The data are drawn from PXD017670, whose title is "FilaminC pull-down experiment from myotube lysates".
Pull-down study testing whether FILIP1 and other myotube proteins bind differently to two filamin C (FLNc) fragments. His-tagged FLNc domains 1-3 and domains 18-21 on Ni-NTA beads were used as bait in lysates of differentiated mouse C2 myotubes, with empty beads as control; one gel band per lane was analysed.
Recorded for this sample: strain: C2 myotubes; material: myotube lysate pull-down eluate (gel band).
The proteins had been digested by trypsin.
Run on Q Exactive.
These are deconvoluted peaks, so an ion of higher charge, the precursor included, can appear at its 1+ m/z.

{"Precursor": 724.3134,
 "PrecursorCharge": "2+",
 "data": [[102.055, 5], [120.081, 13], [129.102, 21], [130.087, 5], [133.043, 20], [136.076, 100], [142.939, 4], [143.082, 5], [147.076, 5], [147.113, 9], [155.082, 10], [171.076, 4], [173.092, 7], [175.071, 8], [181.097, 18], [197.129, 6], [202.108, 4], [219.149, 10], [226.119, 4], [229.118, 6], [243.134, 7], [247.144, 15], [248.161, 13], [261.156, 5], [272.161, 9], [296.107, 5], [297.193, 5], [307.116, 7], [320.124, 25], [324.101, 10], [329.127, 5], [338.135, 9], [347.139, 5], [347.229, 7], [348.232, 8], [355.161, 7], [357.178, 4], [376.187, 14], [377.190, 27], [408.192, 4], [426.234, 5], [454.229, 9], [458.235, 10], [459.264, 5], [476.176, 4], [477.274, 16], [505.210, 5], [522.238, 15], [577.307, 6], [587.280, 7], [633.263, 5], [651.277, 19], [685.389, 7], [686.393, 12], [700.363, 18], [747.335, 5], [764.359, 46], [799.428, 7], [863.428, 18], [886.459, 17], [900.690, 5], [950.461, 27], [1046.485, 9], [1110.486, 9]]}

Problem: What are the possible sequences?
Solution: {"SSYC[Carbamidomethyl]SVIENM[Oxidation]NK": "secure"}

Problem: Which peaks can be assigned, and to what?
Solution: immonium E (102.055) | y_1-H2O (129.102) | y_1-NH3 (130.087) | immonium C(cam) (133.043) | immonium Y (136.076) | a_2 (147.076) | y_1 (147.113) | b_2 (175.071) | internal IE (243.134) | y_2 (261.156) | internal YC[Carbamidomethyl]-CO (296.107) | b_3-H2O (320.124) | internal YC[Carbamidomethyl] (324.101) | internal C[Carbamidomethyl]SV-H2O (329.127) | b_3 (338.135) | internal C[Carbamidomethyl]SV (347.139) | internal IEN (357.178) | y_3 (408.192) | y_4-CH4SO (458.235) | y_4-NH3 (505.210) | y_4 (522.238) | y_5-CH4SO (587.280) | y_5-H2O (633.263) | y_5 (651.277) | y_6-CH4SO (700.363) | y_6-NH3 (747.335) | y_6 (764.359) | y_7-CH4SO (799.428) | y_7 (863.428) | y_8-CH4SO (886.459) | y_8 (950.461) | y_9 (1110.486)

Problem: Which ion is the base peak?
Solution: m/z 136.076 is due to immonium Y, that is, the immonium ion of tyrosine.

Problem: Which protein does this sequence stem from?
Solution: Ankycorbin (RAI14, Q9P0K7, Homo sapiens), residues 581 to 592; the same sequence is also encoded elsewhere (other genes: 1).

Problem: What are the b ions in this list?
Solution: b2 and b3.